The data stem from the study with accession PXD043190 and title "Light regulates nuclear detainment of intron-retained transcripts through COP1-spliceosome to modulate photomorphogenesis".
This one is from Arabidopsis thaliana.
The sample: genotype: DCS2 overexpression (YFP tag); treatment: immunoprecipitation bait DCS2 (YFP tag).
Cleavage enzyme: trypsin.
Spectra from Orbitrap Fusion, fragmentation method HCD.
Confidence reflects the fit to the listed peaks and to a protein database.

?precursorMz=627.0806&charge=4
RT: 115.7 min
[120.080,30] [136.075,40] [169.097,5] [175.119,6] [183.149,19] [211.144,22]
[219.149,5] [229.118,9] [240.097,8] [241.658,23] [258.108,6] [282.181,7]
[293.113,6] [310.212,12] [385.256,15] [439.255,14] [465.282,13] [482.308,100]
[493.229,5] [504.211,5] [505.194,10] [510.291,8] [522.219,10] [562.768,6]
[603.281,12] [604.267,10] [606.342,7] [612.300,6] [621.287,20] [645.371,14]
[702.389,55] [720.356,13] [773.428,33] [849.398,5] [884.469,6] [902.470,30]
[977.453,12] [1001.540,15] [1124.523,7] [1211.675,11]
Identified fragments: 120.080 = imm. F, 136.075 = imm. Y, 169.097 = int. AP, 175.119 = y1, 183.149 = int. PL-CO, 211.144 = int. PL, 229.118 = int. EV, 240.097 = int. EQ-H2O, 241.658 = y4^2, 258.108 = int. EQ, 282.181 = int. APL, 293.113 = int. YE, 310.212 = int. PLV, 385.256 = y3, 439.255 = int. PLVE, 465.282 = y4-NH3, 482.308 = y4, 493.229 = int. TYEV, 504.211 = b4-H2O, 505.194 = b4-NH3, 510.291 = int. PLVEA, 522.219 = b4, 603.281 = b5-H2O, 606.342 = y11^2, 621.287 = b5, 645.371 = y5, 702.389 = y6, 720.356 = b6, 773.428 = y7, 849.398 = b7, 884.469 = y8-H2O, 902.470 = y8, 977.453 = b8, 1001.540 = y9, 1124.523 = b9, 1211.675 = y11
Call: QTYEVVEQFVAPLVEAGYPPLR
Match confidence: 99%
PTMs: none
Share of listed intensity explained: 96%
Bonds covered: 15 of 21
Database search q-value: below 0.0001
Protein match: DEAD-box ATP-dependent RNA helicase 35 (RH35, Q9LU46)
Species: Arabidopsis thaliana
Observed mass: 2504.293 Da
Order not fixed by the main ion series: Q1-E4, V10-A11, P12-L13, P20-L21